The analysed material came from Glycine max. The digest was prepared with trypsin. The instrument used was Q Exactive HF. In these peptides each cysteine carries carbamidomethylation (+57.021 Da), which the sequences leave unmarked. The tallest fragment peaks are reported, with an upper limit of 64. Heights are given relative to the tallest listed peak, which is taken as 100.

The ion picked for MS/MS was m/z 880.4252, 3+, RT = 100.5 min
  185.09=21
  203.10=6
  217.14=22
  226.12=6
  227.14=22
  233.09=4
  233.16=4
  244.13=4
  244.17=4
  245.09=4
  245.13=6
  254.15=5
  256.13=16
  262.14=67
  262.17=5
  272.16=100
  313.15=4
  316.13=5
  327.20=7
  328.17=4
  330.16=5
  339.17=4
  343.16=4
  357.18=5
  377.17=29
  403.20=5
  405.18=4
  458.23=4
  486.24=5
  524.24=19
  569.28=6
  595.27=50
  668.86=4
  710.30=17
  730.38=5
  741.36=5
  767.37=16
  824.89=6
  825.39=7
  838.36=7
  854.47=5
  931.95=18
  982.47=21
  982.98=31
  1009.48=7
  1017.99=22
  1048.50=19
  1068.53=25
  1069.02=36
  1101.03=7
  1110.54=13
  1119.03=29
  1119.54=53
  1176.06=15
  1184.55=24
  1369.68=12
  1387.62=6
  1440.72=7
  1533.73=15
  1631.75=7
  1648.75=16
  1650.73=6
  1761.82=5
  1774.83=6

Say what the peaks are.
y2 +DK 262.14
y3 +D 377.17
y4 +F 524.24
y5 +A 595.27
y6 +D 710.30
y7 +Q 838.36
y9 +PI 1048.50
y13 1533.73
y13++ 767.37
y14 +D 1648.75
y14++ 824.89
y15 +L 1761.82
y16++ +T 931.95
y17++ +T 982.47
y18++ +A 1017.99
y19++ +T 1068.53
y20++ +T 1119.03
y21++ +M 1184.55
b3 +SAI 272.16
b4 +M 403.20
y2-H2O 244.13
y14-NH3 1631.75
y18-NH3++ 1009.48
y20-NH3++ 1110.54
y21-NH3++ 1176.06
b3-H2O 254.15
b5-H2O 486.24
a3 244.17
TT-H2O internal 185.09
TT internal 203.10
IM-CO internal 217.14
MT internal 233.09
IM internal 245.13
TLD internal 330.16
LDN internal 343.16
IQD internal 357.18
MTTA internal 405.18
y14++ 13C 825.39
y17++ 13C 982.98
y19++ 13C 1069.02

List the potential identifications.
SAIMTTATTLDNTNRPIQDAFDDK
Conf.: 99%
Competing matches: none

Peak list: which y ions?
y2, y3, y4, y5, y6, y7, y9, y13, y14, y15, y16, y17, y18, y19, y20 and y21.

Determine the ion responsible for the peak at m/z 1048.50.
Identity of m/z 1048.50: y9 - the last 9 residues (PIQDAFDDK), charge 1+.

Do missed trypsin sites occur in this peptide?
There are none.